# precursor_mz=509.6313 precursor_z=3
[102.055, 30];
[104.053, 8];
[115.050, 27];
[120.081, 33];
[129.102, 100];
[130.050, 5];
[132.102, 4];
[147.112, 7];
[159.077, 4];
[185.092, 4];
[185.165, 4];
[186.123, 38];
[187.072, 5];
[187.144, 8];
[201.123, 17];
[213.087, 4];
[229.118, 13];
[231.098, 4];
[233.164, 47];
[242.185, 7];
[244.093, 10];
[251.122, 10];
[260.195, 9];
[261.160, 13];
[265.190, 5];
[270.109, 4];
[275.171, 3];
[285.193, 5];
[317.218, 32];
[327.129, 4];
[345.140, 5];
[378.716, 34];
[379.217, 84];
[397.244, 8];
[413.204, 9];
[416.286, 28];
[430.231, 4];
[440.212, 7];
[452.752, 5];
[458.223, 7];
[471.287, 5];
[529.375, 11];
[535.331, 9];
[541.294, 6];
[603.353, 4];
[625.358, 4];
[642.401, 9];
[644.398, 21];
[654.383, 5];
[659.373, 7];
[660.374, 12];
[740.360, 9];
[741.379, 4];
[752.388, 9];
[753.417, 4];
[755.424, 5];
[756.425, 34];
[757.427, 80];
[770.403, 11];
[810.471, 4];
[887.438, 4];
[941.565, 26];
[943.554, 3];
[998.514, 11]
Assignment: GGETLKPSIDLVGKI
Probability: 99%
Molecular formula: C68H119N17O22; Theoretical neutral mass: 1525.8716 Da; Matched intensity: 32%; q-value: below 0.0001; From protein: Alkyl hydroperoxide reductase C (ahpC, A0A6N2WYC5); Position in protein: 174-188; Species: Bacteroides intestinalis; Observed mass: 1525.872 Da; Stretches of unproven order: P7-S8
Fragment matches:
- imm. E, 102.055
- b2, 115.050
- y1, 132.102
- y2-18, 242.185
- b3, 244.093
- y2, 260.195
- y5^2, 265.190
- internal VGK, 285.193
- y3, 317.218
- b4-18, 327.129
- b4, 345.140
- internal PSID, 413.204
- y4, 416.286
- a5, 430.231
- b5-18, 440.212
- b5, 458.223
- y9^2, 471.287
- y5, 529.375
- y10^2, 535.331
- internal PSIDLV, 625.358
- y12^2, 642.401
- y6, 644.398
- b8-18, 752.388
- b8, 770.403
- y9, 941.565
- b10, 998.514

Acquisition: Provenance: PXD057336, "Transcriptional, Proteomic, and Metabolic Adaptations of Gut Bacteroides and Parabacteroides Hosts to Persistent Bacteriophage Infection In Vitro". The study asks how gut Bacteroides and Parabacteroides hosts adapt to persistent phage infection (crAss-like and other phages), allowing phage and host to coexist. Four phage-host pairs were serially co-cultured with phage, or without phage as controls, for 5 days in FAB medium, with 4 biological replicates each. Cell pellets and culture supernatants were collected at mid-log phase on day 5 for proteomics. Peptides were produced with trypsin as the protease. The mass spectrometer used was Orbitrap Exploris 480, with HCD as the fragmentation method.